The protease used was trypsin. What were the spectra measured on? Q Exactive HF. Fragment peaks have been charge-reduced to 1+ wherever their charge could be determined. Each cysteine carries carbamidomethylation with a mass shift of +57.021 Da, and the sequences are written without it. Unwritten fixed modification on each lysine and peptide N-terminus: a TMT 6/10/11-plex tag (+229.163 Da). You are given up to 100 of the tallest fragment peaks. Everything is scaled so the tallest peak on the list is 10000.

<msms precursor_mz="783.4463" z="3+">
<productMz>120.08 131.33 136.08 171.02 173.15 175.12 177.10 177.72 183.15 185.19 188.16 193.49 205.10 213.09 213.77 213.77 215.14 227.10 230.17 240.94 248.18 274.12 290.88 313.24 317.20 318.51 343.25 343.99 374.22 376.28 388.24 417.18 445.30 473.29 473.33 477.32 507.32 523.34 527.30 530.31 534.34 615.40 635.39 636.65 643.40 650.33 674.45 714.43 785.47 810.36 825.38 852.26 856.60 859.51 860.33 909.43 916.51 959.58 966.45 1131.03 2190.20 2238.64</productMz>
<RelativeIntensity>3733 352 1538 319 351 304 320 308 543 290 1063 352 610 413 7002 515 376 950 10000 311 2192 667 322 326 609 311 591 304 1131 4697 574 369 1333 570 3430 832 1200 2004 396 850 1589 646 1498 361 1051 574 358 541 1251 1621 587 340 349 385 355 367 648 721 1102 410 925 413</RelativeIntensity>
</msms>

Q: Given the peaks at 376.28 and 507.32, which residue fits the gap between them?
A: The peaks are 131.04 apart, matching methionine (M) with residue mass 131.04.

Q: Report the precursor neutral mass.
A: First m/z − 1.00728, then × 3: 2347.317 Da.

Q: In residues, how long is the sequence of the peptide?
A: The peptide has 18 residues.

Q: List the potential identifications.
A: SGVGIAAMSVMRPELIMK (near certain)

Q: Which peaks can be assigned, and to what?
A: 376.28 = y1+; 507.32 = y2+; 959.58 = y6+; 317.20 = b1+; 374.22 = b2+; 473.29 = b3+; 530.31 = b4+; 643.40 = b5+; 714.43 = b6+; 785.47 = b7+; 916.51 = b8+; 445.30 = a3+; 615.40 = a5+; 274.12 = internal AAM; 230.17 = cleaved tag

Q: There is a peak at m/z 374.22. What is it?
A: What appears at m/z 374.22 is b2+, namely the first 2 residues (SG), charge 1+.